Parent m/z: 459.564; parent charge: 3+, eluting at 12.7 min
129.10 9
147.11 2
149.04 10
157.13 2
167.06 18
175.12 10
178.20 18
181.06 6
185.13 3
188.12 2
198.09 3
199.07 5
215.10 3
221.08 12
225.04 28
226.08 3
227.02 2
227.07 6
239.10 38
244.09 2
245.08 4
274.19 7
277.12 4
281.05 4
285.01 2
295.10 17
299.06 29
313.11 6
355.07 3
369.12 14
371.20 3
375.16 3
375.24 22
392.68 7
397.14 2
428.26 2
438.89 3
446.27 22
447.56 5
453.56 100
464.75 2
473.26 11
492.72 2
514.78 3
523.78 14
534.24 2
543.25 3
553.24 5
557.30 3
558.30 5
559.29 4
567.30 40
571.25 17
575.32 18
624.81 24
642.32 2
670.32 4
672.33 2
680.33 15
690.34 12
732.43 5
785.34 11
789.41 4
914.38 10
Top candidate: QDSTRVDEATVR
Conf.: high, 99%
Mods: none | Chemical formula: C54H93N19O23 | Calculated monoisotopic mass: 1375.6692 Da | Share of listed intensity explained: 57% | Bond coverage: 11 of 11 | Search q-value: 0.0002 | From protein: Uncharacterized protein (LOC112291085, A9RXR2) | Species: Physcomitrium patens | Observed mass: 1375.670 Da
Peak labels: parent-H2O³⁺ = 453.56; y10²⁺ = 567.30; y11²⁺ = 624.81; y3 = 375.24; y4 = 446.27; y5 = 575.32; b5-NH3 = 571.25; y9²⁺ = 523.78; y6 = 690.34; b7-NH3 = 785.34; y8²⁺ = 473.26; b8-NH3 = 914.38; y1 = 175.12; b7-H2O²⁺ = 392.68; y2 = 274.19; b2-NH3 = 227.07; b3-H2O = 313.11; y7 = 789.41; b6-NH3 = 670.32; int(DE) = 245.08; y5-H2O = 557.30; b2-H2O = 226.08; y9-H2O²⁺ = 514.78; int(RVD) = 371.20; int(VD) = 215.10; b10-H2O²⁺ = 543.25; b9-H2O²⁺ = 492.72; y6-H2O = 672.33; y4-H2O = 428.26; b2 = 244.09; y3²⁺ = 188.12

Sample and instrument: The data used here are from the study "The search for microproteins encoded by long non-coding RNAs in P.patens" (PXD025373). Species sampled: Physcomitrium patens. The sample: material: gametophore; extract: endogenous peptides. These are peptides measured without any protease digest. Instrument and fragmentation method: Q Exactive HF, HCD.